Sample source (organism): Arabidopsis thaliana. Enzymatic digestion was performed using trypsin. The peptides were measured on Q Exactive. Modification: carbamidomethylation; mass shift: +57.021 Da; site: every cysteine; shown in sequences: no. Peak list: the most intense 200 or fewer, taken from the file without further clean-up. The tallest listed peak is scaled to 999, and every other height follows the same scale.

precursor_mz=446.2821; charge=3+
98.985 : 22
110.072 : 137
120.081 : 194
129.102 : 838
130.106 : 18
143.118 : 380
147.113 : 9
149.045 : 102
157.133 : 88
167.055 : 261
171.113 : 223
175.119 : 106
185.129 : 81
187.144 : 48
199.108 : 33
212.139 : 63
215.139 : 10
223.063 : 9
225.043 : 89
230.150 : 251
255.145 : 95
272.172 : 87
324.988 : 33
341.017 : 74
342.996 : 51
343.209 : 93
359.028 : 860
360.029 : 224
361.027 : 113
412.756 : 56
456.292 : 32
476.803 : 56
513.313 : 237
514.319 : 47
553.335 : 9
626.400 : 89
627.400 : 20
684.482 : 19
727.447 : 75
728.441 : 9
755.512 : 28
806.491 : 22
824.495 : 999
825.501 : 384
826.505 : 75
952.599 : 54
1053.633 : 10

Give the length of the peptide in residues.
The peptide is 13 residues long.

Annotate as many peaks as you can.
175.119: y_1+ +R
272.172: y_2+ +P
343.209: y_3+ +A
456.292: y_4+ +L
513.313: y_5+ +G
626.400: y_6+ +L
727.447: y_7+ +T
824.495: y_8+ +P
412.756: y_8++
952.599: y_9+ +K
476.803: y_9++
1053.633: y_10+ +T
171.113: b_2+ +VA
255.145: y_2-NH3+
806.491: y_8-H2O+
143.118: a_2+
157.133: internal AL-CO
185.129: internal AL
187.144: internal LT-CO
199.108: internal PT
212.139: internal TK-H2O
215.139: internal LT
230.150: internal TK
553.335: internal PTLGLA
514.319: y_5+ isotope
627.400: y_6+ isotope
825.501: y_8+ isotope
826.505: y_8+ 2nd isotope

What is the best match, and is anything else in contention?
* VALTKPTLGLAPR, 99%

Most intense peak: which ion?
m/z 824.495, ion y_8+, the last 8 residues (PTLGLAPR), charge 1+.